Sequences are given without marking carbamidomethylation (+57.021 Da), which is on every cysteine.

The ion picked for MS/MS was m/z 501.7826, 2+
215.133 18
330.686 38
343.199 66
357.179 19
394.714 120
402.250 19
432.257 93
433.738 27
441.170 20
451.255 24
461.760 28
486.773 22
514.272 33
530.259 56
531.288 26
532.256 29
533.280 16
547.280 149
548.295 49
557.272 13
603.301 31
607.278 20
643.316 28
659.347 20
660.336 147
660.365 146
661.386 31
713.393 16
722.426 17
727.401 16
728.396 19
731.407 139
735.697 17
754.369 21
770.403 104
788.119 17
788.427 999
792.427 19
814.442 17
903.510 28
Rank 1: TLGAIDREK (0.99)
Elemental formula: C42H75N13O15
Theoretical neutral mass: 1001.5506 Da
Bond coverage: 7 of 8
Source protein: Acetyl-CoA C-acetyltransferase (SAMN05444388_104264, A0A1M5MQS3)
Organism: Flavobacterium johnsoniae
Peak annotations: 432.257 y3, 547.280 y4, 660.365 y5, 330.686 y5²⁺, 731.407 y6, 788.427 y7, 394.714 y7²⁺, 451.255 y8²⁺, 343.199 b4, 727.401 b7, 530.259 y4-NH3, 713.393 y6-H2O, 770.403 y7-H2O

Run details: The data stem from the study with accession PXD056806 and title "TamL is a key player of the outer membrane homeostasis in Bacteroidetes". Sample: Flavobacterium johnsoniae. Sample details: medium: CYE medium. enzyme=trypsin. Instrument of acquisition: timsTOF Pro.